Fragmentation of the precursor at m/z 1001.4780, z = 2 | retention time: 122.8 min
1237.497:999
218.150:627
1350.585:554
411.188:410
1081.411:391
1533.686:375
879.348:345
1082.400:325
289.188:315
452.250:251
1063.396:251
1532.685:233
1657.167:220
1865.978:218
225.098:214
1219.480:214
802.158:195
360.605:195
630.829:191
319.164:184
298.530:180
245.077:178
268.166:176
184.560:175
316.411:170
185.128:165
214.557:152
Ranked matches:
1) [-18.0106]-EALDESDHSDVGILSYAAK (60%)
2) another sequence or form (40%)
Measured neutral mass: 2000.941 Da
Ions assigned:
1237.497:999 b12
218.150:627 y2
1350.585:554 b13
411.188:410 b4
1081.411:391 b10
1533.686:375 b15-H2O 13C
879.348:345 b8
1082.400:325 ?
289.188:315 y3
452.250:251 y4
1063.396:251 b10-H2O
1532.685:233 b15-H2O
1657.167:220 ?
1865.978:218 ?
225.098:214 int. HS
1219.480:214 b12-H2O
802.158:195 ?
360.605:195 ?
630.829:191 y12++
319.164:184 ?
298.530:180 ?
245.077:178 int. DE
268.166:176 a3
184.560:175 ?
316.411:170 ?
185.128:165 int. AL
214.557:152 ?

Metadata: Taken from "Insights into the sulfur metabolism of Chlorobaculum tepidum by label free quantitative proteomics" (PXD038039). Organism of origin: Chlorobaculum tepidum TLS. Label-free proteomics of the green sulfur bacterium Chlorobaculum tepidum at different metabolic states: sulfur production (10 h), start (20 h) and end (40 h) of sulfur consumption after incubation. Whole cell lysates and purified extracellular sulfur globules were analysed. Sample conditions: material: whole cell lysate; time: 40 hours post incubation. The digesting enzyme was trypsin. Fragmented using HCD.